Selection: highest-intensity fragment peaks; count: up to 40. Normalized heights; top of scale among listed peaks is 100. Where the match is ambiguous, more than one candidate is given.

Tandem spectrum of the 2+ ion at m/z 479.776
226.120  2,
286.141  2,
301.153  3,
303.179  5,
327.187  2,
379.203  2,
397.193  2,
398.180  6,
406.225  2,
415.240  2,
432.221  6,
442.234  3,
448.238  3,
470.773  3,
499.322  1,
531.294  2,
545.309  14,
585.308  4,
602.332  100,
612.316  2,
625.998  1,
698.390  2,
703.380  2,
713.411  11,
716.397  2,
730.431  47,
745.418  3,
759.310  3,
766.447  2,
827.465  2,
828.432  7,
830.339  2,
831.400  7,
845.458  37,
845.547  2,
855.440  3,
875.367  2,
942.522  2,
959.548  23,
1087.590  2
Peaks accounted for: 303.18 = y2 +QR | 432.22 = y3 +E | 545.31 = y4 +L | 602.33 = y5 +G | 730.43 = y6 +K | 845.46 = y7 +D | 585.31 = y5-NH3 | 713.41 = y6-NH3 | 828.43 = y7-NH3 | 470.77 = parent-H2O++ | 301.15 = internal DKG
Best hit: LDKGLEQR, near certain, 99%
Modifications: none
Molecular formula: C40H71N13O14
Calculated monoisotopic mass: 957.5243 Da
Explained intensity: 73%
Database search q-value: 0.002

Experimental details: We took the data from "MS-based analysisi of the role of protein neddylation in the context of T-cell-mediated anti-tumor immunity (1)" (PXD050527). The sample was obtained from Mus musculus. The sample: extract: SDS-PAGE lane, in-gel tryptic digest. The proteins were cleaved with trypsin. What were the spectra measured on? timsTOF Pro.